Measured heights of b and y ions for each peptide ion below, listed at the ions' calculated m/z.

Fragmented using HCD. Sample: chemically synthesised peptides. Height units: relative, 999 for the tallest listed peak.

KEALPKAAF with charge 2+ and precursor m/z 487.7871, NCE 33
  166.086 519 = y1
  237.123 306 = y2
  258.145 173 = b2
  308.160 27 = y3
  329.182 80 = b3
  334.211 40 = b6++
  369.729 147 = b7++
  405.248 186 = b8++
  436.255 80 = y4
  442.266 346 = b4
  533.308 999 = y5
  539.319 93 = b5
  646.392 93 = y6
  667.414 80 = b6
  717.429 160 = y7
  738.451 80 = b7
  809.488 40 = b8
  846.472 133 = y8

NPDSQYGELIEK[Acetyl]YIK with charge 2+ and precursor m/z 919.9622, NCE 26
  147.113 160 = y1
  212.103 250 = b2
  414.162 70 = b4
  423.260 170 = y3
  542.221 160 = b5
  593.366 70 = y4
  705.284 240 = b6
  722.408 290 = y5
  835.492 220 = y6
  862.941 470 = y14++
  948.576 260 = y7
  1077.619 170 = y8
  1134.641 999 = y9
  1297.704 669 = y10
  1425.762 150 = y11
  1512.794 310 = y12
  1627.821 50 = y13

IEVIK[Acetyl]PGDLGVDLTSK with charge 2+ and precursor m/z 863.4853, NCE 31
  147.113 10 = y1
  234.145 20 = y2
  243.134 340 = b2
  335.193 30 = y3
  342.202 300 = b3
  448.277 40 = y4
  455.286 60 = b4
  551.293 40 = y11++
  563.304 80 = y5
  625.392 30 = b5
  636.346 100 = y12++
  662.372 20 = y6
  719.393 60 = y7
  832.477 80 = y8
  947.504 30 = y9
  1004.526 60 = y10
  1101.579 999 = y11
  1271.684 140 = y12
  1384.768 40 = y13
  1483.837 10 = y14